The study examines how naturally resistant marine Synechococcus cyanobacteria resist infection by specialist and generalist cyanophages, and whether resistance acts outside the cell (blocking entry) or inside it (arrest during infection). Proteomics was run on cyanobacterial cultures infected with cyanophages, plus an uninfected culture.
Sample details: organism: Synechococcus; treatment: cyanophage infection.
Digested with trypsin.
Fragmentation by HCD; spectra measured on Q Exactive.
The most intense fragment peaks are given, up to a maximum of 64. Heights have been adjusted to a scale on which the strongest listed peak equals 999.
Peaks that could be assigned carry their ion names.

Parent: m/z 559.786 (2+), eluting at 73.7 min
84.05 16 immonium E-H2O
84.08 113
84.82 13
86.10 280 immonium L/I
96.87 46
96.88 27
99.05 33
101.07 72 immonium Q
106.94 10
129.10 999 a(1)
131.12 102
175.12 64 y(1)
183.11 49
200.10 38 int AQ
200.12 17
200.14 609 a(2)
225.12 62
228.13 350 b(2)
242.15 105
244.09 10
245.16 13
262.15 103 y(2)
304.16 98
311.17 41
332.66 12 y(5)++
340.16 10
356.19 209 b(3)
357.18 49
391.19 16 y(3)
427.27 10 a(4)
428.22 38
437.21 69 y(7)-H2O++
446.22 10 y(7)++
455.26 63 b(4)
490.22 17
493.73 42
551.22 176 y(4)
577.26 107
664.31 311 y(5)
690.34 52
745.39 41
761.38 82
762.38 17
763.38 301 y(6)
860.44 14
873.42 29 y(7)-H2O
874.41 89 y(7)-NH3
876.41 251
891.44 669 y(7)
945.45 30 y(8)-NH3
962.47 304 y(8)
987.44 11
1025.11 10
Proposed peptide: [Carbamidomethyl]-VAQVLC[Carbamidomethyl]ESR, likely, 70%